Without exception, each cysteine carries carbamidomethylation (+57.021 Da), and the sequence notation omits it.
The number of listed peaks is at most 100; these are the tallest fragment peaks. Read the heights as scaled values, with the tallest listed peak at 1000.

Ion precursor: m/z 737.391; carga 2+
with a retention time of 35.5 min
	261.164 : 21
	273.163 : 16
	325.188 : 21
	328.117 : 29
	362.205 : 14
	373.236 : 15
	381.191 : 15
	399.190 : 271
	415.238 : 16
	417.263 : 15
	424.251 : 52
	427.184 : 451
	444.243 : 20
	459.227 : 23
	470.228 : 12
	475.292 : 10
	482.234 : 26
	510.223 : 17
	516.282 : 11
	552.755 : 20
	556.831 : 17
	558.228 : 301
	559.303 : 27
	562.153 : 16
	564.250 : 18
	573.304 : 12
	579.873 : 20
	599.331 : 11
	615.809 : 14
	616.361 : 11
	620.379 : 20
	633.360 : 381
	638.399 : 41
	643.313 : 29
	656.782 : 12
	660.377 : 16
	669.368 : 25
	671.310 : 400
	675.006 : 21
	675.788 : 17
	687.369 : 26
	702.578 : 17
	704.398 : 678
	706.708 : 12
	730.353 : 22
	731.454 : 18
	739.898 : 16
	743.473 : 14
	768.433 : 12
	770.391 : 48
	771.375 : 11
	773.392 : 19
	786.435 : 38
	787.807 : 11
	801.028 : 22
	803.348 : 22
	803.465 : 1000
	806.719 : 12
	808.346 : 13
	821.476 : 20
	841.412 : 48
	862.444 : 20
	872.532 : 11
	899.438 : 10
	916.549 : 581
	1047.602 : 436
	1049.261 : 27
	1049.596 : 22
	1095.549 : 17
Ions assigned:
- y3 +TNK, 362.205
- y4 +L, 475.292
- y6 +GT, 633.360
- y7 +A, 704.398
- y8 +V, 803.465
- y9 +I, 916.549
- y10 +M, 1047.602
- b3 +[Gln->pyro-Glu]-QTD, 328.117
- b4 +V, 427.184
- b5 +M, 558.228
- b6 +I, 671.310
- b8 +VA, 841.412
- y7-NH3, 687.369
- y8-NH3, 786.435
- b11-NH3, 1095.549
- a4, 399.190
- a6, 643.313
- internal MIVA, 415.238
- internal DVMI, 459.227
What it could be:
#1 [Gln->pyro-Glu]-QTDVMIVAGTLTNK: 99%
Calculated mass: 1472.7545 Da
Share of listed intensity explained: 83%
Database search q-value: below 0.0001

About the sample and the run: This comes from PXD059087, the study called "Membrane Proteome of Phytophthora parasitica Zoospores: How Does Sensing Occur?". organism=Phytophthora nicotianae. Recorded for this sample: material: zoospore flagella membrane fraction; time: zoospore stage; medium: V8 liquid medium, then 2% water agar for 7 days, zoospores released in water; extract: membrane-enriched (Mem-PER), SDS-PAGE gel band in-gel tryptic digest. Proteins were digested with trypsin. MS instrument: timsTOF Pro.